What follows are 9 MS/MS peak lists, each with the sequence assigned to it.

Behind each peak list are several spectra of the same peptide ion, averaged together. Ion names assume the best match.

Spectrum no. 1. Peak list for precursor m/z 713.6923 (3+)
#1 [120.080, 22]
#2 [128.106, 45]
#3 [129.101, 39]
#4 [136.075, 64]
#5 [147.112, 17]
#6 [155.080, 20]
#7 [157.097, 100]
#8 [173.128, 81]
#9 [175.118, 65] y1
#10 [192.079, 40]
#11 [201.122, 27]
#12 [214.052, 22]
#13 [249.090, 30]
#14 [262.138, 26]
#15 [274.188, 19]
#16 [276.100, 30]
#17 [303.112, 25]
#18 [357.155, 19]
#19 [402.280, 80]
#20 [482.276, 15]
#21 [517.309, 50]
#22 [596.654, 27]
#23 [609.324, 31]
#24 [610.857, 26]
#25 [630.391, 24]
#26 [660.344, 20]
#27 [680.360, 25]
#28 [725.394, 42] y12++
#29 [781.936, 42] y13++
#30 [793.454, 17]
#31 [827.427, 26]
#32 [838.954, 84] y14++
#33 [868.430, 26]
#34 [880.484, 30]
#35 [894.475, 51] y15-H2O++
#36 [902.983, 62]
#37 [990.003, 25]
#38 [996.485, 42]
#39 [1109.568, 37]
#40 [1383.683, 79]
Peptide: WM(ox)ENLRRAVHPNKDNSR
How sure: probable
Lower-ranked matches: none found
Taxon: Homo sapiens

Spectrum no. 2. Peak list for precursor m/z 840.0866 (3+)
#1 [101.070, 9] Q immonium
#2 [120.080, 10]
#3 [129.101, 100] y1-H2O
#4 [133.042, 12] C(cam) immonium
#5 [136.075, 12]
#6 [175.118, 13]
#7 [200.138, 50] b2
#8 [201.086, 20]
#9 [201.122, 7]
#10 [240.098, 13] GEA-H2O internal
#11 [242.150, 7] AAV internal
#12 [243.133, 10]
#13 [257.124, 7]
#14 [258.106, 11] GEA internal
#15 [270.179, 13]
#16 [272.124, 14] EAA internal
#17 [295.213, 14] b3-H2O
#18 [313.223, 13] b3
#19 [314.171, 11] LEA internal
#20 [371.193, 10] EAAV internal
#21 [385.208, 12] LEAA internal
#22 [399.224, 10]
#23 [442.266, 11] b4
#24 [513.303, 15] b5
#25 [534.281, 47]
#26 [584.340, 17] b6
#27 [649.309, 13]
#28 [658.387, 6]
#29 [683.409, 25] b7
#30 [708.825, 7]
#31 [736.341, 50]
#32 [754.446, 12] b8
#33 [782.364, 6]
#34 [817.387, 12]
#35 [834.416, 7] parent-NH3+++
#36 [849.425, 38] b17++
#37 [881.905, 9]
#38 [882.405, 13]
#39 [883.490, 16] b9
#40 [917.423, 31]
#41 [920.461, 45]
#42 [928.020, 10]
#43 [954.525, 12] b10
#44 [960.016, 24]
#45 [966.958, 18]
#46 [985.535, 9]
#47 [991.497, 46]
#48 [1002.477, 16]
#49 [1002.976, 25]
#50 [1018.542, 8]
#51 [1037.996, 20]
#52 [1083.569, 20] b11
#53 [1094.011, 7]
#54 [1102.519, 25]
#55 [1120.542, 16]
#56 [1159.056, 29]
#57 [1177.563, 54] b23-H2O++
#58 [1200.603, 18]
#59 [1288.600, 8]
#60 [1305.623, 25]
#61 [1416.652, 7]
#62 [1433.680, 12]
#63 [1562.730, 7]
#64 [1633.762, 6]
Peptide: AKLEAAVAEAEQQGEATLSDAKC(cam)K
How sure: probable
Lower-ranked matches: none found
Taxon: Homo sapiens

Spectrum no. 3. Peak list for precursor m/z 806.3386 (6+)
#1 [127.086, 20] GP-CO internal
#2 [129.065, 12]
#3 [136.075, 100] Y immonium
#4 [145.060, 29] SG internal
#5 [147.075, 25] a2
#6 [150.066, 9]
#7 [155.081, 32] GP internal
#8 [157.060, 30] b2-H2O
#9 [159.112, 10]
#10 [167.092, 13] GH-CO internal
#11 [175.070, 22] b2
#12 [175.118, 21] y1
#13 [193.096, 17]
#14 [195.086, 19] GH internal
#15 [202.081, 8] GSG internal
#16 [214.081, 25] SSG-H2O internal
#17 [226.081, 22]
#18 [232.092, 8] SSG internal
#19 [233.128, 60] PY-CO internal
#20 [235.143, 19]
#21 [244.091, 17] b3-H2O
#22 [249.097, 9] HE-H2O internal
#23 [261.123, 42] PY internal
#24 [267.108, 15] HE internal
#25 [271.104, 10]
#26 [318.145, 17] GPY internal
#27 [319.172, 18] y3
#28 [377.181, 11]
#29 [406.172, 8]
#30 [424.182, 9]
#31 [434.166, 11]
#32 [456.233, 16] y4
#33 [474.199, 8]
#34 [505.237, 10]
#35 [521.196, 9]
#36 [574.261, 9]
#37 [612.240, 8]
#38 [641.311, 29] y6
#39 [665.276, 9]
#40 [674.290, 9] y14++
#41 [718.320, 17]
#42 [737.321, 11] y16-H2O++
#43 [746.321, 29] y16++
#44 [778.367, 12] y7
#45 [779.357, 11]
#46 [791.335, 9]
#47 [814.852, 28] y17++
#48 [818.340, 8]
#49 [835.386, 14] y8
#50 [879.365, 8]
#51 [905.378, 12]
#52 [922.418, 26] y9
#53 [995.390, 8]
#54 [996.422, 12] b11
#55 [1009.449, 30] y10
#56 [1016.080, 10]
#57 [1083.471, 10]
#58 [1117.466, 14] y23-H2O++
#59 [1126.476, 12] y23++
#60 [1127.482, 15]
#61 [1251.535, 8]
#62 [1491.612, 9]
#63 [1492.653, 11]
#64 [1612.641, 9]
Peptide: SSSSGPYVSGSGYSSGFGHHESSSEHSSGYTQHGSGSGHSSGHGQHGSR
How sure: probable
Lower-ranked matches: none found
Taxon: Homo sapiens

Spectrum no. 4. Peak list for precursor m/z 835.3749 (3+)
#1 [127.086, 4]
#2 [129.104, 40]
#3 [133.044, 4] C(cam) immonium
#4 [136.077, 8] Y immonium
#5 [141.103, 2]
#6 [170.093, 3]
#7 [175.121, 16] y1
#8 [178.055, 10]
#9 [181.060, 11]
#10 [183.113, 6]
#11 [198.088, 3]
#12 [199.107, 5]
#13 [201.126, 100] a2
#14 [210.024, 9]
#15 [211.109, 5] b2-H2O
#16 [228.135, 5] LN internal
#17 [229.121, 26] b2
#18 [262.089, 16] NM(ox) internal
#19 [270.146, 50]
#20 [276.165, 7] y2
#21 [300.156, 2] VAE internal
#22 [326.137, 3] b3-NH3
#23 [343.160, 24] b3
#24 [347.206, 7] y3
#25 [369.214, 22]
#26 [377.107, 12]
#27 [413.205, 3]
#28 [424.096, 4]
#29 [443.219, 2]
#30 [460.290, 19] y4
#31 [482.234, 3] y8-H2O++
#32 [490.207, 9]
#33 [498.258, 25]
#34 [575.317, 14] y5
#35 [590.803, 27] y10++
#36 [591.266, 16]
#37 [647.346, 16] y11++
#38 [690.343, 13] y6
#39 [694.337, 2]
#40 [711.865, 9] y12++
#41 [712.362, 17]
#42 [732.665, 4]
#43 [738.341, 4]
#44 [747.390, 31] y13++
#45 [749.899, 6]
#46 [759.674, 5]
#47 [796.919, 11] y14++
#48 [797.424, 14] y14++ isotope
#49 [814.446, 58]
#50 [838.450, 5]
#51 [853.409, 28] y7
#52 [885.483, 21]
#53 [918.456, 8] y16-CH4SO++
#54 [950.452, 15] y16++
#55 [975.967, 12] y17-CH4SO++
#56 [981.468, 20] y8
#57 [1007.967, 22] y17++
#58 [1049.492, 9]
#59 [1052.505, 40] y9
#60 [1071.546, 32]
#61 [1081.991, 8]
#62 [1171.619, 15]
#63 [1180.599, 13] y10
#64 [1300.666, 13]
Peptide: DLNM(ox)DC(cam)M(ox)VAEIKAQYDDIATR
How sure: confident
Lower-ranked matches: none found

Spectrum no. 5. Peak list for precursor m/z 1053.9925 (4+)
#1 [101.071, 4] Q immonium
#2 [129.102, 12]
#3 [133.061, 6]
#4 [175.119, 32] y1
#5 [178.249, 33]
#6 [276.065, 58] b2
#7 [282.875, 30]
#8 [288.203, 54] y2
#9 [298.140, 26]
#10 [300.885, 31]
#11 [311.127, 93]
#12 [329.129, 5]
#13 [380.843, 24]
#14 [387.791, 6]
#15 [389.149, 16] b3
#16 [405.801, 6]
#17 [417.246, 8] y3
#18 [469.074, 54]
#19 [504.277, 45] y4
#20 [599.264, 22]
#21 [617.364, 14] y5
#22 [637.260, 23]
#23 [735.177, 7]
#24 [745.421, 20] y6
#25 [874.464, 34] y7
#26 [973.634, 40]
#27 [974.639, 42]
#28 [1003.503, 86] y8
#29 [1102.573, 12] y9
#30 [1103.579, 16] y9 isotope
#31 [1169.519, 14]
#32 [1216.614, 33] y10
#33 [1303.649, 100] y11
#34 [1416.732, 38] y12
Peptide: DC(cam)LQNSLC(cam)EAEDRFGTELAQMQSLISNVEEQLSEIR
How sure: probable
Lower-ranked matches: none found
Taxon: Homo sapiens

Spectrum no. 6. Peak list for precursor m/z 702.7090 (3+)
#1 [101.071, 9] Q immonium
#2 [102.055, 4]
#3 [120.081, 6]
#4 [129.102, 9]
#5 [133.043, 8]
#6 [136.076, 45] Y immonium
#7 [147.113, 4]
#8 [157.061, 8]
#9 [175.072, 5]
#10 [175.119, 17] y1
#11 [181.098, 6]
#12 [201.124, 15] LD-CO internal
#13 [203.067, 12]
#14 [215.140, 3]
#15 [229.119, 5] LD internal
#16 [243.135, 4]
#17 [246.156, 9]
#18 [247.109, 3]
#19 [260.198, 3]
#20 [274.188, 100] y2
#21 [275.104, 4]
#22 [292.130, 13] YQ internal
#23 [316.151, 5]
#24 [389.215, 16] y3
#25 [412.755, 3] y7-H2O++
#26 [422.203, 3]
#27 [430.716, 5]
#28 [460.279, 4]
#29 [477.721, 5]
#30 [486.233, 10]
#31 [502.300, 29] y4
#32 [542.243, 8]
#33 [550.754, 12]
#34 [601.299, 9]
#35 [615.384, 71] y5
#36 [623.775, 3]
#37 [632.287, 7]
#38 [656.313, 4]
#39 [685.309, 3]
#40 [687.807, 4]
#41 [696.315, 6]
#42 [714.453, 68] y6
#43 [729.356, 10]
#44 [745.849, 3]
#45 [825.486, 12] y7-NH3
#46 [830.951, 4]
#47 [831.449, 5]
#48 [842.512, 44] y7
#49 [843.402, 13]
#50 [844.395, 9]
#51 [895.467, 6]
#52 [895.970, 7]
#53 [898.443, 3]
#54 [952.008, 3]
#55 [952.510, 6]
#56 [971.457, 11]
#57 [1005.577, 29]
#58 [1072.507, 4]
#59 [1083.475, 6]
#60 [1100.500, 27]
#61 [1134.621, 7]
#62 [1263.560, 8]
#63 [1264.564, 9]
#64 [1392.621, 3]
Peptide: NLRQMSKDYQQVLLDVR
How sure: probable
Lower-ranked matches: none found
Taxon: Homo sapiens

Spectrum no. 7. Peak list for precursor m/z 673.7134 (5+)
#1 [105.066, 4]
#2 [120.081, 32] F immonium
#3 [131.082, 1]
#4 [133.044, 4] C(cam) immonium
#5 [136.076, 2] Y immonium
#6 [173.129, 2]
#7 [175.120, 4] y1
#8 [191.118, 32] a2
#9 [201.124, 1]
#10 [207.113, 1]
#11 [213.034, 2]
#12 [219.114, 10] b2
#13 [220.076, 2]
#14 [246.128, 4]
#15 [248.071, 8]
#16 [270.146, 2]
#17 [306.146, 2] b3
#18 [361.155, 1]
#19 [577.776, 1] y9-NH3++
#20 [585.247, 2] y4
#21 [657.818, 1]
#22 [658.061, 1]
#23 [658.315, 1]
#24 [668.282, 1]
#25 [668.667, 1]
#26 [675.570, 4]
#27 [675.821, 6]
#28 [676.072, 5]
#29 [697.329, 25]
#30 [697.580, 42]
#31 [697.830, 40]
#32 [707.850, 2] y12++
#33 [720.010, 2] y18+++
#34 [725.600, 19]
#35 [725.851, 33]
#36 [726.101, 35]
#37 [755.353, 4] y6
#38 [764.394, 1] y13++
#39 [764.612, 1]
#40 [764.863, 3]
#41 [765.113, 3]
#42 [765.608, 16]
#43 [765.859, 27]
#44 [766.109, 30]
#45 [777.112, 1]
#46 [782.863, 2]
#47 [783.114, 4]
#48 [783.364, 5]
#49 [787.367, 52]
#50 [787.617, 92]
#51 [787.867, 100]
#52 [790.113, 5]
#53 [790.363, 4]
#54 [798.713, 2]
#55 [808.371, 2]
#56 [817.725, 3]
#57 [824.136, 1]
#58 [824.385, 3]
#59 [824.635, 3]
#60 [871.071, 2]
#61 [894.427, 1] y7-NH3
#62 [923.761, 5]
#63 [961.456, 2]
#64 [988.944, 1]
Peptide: AFSC(cam)ISAC(cam)GPRPGRC(cam)C(cam)ITAAPYRGISC(cam)YR
How sure: probable
Lower-ranked matches: none found

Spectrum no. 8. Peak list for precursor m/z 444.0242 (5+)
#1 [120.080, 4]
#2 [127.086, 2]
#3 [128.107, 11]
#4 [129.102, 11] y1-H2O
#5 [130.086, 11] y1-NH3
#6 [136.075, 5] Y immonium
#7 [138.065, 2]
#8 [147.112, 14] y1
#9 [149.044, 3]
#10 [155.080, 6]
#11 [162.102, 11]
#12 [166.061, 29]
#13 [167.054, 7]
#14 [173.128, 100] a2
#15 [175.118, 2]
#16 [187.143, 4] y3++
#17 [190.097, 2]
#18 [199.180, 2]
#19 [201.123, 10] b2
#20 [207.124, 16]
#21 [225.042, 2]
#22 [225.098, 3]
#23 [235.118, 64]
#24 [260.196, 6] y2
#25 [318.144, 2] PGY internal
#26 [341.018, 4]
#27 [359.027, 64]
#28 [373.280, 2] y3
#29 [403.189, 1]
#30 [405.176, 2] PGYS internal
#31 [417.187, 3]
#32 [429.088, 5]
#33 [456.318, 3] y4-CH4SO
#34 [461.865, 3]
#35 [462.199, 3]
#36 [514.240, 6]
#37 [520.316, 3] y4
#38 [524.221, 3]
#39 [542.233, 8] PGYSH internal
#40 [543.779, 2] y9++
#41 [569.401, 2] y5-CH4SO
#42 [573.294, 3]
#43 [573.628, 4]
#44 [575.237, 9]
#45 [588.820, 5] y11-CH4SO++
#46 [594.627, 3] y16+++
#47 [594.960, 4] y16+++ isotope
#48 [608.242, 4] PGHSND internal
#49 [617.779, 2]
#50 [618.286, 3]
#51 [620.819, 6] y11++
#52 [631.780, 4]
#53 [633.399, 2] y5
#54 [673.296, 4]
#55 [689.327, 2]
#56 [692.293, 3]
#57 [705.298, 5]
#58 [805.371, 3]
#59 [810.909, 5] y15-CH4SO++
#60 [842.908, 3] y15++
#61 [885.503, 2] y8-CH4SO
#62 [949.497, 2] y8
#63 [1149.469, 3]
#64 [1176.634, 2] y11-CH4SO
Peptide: SIPHPGYSHPGHSNDLM(ox)LIK
How sure: confident
Lower-ranked matches: none found
Taxon: Homo sapiens

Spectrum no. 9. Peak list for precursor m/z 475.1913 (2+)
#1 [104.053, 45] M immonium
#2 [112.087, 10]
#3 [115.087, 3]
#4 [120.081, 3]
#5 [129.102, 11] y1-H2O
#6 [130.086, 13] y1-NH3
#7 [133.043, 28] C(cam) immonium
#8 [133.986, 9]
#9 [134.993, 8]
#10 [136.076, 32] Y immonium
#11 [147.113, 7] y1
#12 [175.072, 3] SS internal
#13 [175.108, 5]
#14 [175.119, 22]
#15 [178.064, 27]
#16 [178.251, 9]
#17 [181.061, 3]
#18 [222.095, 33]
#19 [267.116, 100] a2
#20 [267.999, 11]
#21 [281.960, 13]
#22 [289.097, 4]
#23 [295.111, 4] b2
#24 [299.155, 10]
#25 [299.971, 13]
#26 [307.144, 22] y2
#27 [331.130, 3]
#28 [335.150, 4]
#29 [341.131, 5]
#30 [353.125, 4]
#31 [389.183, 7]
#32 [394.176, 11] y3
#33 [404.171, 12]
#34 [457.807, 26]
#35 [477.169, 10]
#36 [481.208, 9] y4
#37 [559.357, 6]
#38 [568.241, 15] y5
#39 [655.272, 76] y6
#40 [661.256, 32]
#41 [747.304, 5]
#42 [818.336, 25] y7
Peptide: MYSSSSC(cam)K
How sure: confident
Lower-ranked matches: none found
Taxon: Homo sapiens

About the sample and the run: Derived from Homo sapiens. MS2 fragmentation method: HCD.